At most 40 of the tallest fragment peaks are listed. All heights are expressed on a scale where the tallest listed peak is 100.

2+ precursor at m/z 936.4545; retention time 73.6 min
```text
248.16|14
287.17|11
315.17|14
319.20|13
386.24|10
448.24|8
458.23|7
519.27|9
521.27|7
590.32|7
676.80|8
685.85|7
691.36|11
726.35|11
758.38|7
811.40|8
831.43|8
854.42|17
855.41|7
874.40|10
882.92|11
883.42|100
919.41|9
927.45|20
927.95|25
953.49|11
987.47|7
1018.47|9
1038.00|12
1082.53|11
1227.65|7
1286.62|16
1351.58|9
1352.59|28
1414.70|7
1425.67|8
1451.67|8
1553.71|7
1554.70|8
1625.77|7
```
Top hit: KAEEQGFEVYTAAEATK
Probability: 99%
Modified residues: none; Elemental formula: C82H126N20O30; Calculated mass: 1870.8949 Da; Precursor mass error: -0.2 ppm; Intensity explained: 41%; Cleavages seen: 11 of 16; Measured neutral mass: 1870.894 Da; Order taken from the database: K1-E4, G6-F7, T16-K17
Annotation: y(2) at 248.16 | y(3) at 319.20 | y(4) at 448.24 | b(4) at 458.23 | y(5) at 519.27 | y(6) at 590.32 | y(7) at 691.36 | y(8) at 854.42 | b(8) at 919.41 | p-H2O++ at 927.45 | p-NH3++ at 927.95 | y(9) at 953.49 | b(9) at 1018.47 | y(10) at 1082.53 | y(12) at 1286.62 | y(13) at 1414.70 | b(14) at 1553.71 | b(14) isotope at 1554.70

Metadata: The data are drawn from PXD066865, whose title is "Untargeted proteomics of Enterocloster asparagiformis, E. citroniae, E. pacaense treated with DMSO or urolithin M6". Sample conditions: material: cell lysate; treatment: vehicle (DMSO); time: 4 h. The proteins had been digested by trypsin. The data come from Orbitrap Fusion.